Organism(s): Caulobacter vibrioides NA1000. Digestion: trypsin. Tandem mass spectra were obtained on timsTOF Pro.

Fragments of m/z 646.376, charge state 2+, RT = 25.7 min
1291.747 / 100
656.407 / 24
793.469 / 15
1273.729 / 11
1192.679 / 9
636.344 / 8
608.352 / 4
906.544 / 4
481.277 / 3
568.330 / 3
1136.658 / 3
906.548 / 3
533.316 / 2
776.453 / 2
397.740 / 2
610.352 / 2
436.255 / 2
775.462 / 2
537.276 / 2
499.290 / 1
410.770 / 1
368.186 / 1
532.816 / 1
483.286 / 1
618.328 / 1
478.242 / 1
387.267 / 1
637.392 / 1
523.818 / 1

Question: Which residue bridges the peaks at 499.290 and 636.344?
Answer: Subtraction gives 137.054, which matches the residue mass of histidine (H) (137.059).

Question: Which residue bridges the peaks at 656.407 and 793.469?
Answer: The peaks are 137.062 apart, matching histidine (H) with residue mass 137.059.

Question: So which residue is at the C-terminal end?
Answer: Arginine, i.e. R.

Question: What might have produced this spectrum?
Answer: VGAGTLHPATVLR, 0.99

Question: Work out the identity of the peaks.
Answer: y3 at 387.267; y6 at 656.407; y7 at 793.469; y8 at 906.548; y10++ at 532.816; y11++ at 568.330; y12 at 1192.679; b6 at 499.290; b7 at 636.344; y7-H2O at 775.462; y7-NH3 at 776.453; y10-H2O++ at 523.818; b5-H2O at 368.186; b6-H2O at 481.277; b7-H2O at 618.328; a7 at 608.352; precursor at 1291.747

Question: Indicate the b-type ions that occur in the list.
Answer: b6 and b7.

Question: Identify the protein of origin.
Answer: Glycine--tRNA ligase alpha subunit (glyQ, B8H516), residues 35 to 47.